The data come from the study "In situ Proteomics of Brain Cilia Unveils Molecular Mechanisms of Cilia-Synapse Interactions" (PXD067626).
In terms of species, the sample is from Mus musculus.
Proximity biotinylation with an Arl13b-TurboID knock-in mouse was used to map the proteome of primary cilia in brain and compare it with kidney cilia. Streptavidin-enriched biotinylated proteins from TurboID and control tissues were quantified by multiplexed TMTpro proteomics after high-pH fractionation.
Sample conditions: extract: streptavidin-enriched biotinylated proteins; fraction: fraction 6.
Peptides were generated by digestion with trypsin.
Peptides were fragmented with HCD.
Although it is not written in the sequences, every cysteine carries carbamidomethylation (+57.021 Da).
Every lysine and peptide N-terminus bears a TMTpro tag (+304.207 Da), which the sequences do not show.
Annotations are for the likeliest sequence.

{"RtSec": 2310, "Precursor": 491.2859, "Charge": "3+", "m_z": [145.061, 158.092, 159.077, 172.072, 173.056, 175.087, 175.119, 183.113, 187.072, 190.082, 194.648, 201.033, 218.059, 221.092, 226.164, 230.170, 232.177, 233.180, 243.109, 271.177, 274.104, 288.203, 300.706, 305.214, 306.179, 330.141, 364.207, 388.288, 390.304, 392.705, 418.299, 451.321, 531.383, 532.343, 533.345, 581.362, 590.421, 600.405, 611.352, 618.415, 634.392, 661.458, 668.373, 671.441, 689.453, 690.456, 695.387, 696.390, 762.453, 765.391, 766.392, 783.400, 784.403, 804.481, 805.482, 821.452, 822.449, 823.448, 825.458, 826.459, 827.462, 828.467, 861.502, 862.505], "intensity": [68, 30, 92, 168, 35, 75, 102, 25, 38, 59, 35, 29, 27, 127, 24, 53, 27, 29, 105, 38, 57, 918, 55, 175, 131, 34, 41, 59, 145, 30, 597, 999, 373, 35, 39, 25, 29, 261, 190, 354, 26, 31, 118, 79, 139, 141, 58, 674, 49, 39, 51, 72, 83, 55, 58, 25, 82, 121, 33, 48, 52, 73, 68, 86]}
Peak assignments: 451.32 is y1 +K; 226.16 is y1 2+; 611.35 is y2 +C; 306.18 is y2 2+; 668.37 is y3 +G; 783.40 is y4 +N(+0.98); 418.30 is b1 +I; 531.38 is b2 +I; 618.42 is b3 +S; 689.45 is b4 +A; 804.48 is b5 +N(+0.98); 861.50 is b6 +G; 765.39 is y4-H2O; 600.41 is b3-H2O; 671.44 is b4-H2O; 390.30 is a1; 590.42 is a3; 661.46 is a4; 145.06 is int(N(+0.98)G-CO); 159.08 is int(SA); 173.06 is int(N(+0.98)G); 187.07 is int(AN(+0.98)); 218.06 is int(GC); 274.10 is int(SAN(+0.98)); 305.21 is intact tag
Putative peptide: IISAN(+0.98)GCK
Chance of being right: 99%
Modified residues: deamidation on N5 | Molecular formula: C51[13C]14H112N12[15N]4O19S | Monoisotopic mass: 1470.8361 Da | Precursor mass error: -0.2 ppm | Share of listed intensity explained: 53% | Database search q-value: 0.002 | Source protein: Sodium/potassium-transporting ATPase subunit alpha-1 (Atp1a1, Q8VDN2) | Residues: 205-212 | Protein's organism: Mus musculus | Stretches of unproven order: none